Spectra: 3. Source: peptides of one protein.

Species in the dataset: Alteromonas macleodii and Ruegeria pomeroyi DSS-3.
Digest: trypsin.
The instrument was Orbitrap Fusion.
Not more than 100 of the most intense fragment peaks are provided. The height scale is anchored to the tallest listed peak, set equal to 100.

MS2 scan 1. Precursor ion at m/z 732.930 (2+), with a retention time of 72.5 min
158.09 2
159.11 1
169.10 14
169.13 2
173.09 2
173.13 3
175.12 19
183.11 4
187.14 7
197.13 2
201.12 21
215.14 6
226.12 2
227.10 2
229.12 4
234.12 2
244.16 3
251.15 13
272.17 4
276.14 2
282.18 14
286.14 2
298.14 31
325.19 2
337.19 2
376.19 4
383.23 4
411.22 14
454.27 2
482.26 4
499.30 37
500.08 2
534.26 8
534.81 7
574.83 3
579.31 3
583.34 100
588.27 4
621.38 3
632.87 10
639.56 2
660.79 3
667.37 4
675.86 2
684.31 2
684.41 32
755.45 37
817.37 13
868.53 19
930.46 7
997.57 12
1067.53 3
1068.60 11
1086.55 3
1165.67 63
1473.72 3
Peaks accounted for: 175.12 is y1+ +R | 499.30 is y4+ +PVQ | 684.41 is y6+ +GK | 755.45 is y7+ +A | 868.53 is y8+ +L | 997.57 is y9+ +E | 1068.60 is y10+ +A | 534.81 is y10++ | 1165.67 is y11+ +P | 583.34 is y11++ | 632.87 is y12++ +V | 201.12 is b2+ +LS | 158.09 is y1-NH3+ | 574.83 is y11-NH3++ | 667.37 is y13-H2O++ | 183.11 is b2-H2O+ | 282.18 is b3-H2O+ | 579.31 is b6-H2O+ | 173.13 is a2+ | 169.10 is int. PA | 169.13 is int. VP-CO | 197.13 is int. VP | 298.14 is int. PAE | 411.22 is int. PAEL | 482.26 is int. PAELA
Proposed sequence: LSVPAELAGKPVQR [very strong]

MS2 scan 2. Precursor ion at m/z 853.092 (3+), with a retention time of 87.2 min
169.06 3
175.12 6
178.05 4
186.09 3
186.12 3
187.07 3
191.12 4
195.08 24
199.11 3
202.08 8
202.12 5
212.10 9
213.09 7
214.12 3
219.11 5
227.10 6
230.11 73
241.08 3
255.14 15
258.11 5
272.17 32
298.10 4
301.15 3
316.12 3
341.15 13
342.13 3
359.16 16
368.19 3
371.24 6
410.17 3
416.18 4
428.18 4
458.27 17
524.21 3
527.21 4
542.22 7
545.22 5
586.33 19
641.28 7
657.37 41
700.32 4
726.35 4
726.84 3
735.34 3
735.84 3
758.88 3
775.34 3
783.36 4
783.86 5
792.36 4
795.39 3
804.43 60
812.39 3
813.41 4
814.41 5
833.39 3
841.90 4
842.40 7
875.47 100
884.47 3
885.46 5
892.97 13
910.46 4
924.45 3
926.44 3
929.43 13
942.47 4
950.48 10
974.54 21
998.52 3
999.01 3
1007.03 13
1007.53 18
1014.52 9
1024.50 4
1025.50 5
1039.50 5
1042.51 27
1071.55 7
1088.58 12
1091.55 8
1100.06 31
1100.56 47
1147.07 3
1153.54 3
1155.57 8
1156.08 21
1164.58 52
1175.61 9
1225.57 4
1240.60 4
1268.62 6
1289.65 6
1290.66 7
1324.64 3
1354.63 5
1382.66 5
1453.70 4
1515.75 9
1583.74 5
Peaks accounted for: 175.12 is y1+ +R | 272.17 is y2+ +P | 371.24 is y3+ +V | 186.12 is y3++ | 458.27 is y4+ +S | 586.33 is y5+ +Q | 657.37 is y6+ +A | 804.43 is y7+ +F | 875.47 is y8+ +A | 974.54 is y9+ +V | 1088.58 is y10+ +N | 1175.61 is y11+ +S | 1289.65 is y12+ +N | 1515.75 is y14+ +PE | 892.97 is y16++ +RL | 950.48 is y17++ +D | 1007.03 is y18++ +I | 1071.55 is y19++ +E | 1100.06 is y20++ +G | 1164.58 is y21++ +E | 230.11 is b2+ +TQ | 359.16 is b3+ +E | 416.18 is b4+ +G | 545.22 is b5+ +E | 929.43 is b8+ +IDR | 1042.51 is b9+ +L | 1268.62 is b11+ +PE | 1382.66 is b12+ +N | 735.34 is b13++ +S | 1583.74 is b14+ +N | 792.36 is b14++ | 841.90 is b15++ +V | 255.14 is y2-NH3+ | 884.47 is y16-NH3++ | 998.52 is y18-NH3++ | 1091.55 is y20-NH3++ | 1155.57 is y21-H2O++ | 1156.08 is y21-NH3++ | 212.10 is b2-H2O+ | 213.09 is b2-NH3+ | 341.15 is b3-H2O+ | 342.13 is b3-NH3+ | 527.21 is b5-H2O+ | 641.28 is b6-NH3+ | 1024.50 is b9-H2O+ | 726.84 is b13-NH3++ | 783.36 is b14-H2O++ | 783.86 is b14-NH3++ | 833.39 is b15-NH3++ | 202.12 is a2+ | 1014.52 is a9+ | 169.06 is int. EG-H2O | 187.07 is int. EG | 191.12 is int. AF-CO | 199.11 is int. PE-CO | 202.08 is int. NS | 214.12 is int. NV | 219.11 is int. AF | 227.10 is int. PE | 258.11 is int. QE | 301.15 is int. SNV | 428.18 is int. PENS | 542.22 is int. PENSN | 735.84 is b13++ 13C | 842.40 is b15++ 13C | 1007.53 is y18++ 13C | 1025.50 is b9-H2O+ 13C | 1100.56 is y20++ 13C | 1290.66 is y12+ 13C
Proposed sequence: TQEGEIDRLPENSNVAFAQSVPR [very strong]

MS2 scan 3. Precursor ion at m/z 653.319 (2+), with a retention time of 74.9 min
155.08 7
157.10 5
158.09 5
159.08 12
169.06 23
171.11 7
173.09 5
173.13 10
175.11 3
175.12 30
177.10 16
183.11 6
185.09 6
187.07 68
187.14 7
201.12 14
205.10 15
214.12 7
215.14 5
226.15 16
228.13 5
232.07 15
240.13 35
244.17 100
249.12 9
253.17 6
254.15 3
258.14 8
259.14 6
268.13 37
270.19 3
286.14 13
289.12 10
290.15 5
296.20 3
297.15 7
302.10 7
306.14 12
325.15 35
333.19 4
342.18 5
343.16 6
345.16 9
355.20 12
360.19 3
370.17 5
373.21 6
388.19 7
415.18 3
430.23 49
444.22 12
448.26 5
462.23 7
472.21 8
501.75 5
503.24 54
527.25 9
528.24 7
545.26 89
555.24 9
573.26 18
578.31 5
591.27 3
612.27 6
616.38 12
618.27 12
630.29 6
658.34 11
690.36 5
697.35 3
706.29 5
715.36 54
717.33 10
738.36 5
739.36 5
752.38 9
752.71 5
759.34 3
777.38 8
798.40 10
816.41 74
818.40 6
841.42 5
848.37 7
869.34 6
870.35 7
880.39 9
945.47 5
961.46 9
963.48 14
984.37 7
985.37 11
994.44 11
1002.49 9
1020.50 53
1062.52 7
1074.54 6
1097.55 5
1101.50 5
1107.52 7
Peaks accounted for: 244.17 is y2+ +PK | 373.21 is y3+ +E | 430.23 is y4+ +G | 545.26 is y5+ +D | 658.34 is y6+ +I | 715.36 is y7+ +G | 816.41 is y8+ +T | 963.48 is y9+ +F | 1020.50 is y10+ +G | 187.07 is b2+ +EG | 286.14 is b3+ +V | 343.16 is b4+ +G | 591.27 is b6+ +FT | 226.15 is y2-H2O+ | 355.20 is y3-H2O+ | 527.25 is y5-H2O+ | 697.35 is y7-H2O+ | 798.40 is y8-H2O+ | 945.47 is y9-H2O+ | 1002.49 is y10-H2O+ | 501.75 is y10-H2O++ | 169.06 is b2-H2O+ | 268.13 is b3-H2O+ | 325.15 is b4-H2O+ | 630.29 is b7-H2O+ | 159.08 is a2+ | 258.14 is a3+ | 157.10 is int. GV | 171.11 is int. GI | 177.10 is int. GF-CO | 205.10 is int. GF | 214.12 is int. GVG | 249.12 is int. FT | 302.10 is int. DGE | 306.14 is int. GFT | 415.18 is int. IDGE
Proposed sequence: EGVGFTGIDGEPK [very strong]

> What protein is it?
Uncharacterized protein (SPO2964, Q5LP84, Ruegeria pomeroyi).

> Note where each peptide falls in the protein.
EGVGFTGIDGEPK (71-83), LSVPAELAGKPVQR (99-112), TQEGEIDRLPENSNVAFAQSVPR (165-187).

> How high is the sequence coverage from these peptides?
Residues covered: 50; residues in the protein: 216; coverage: 23%.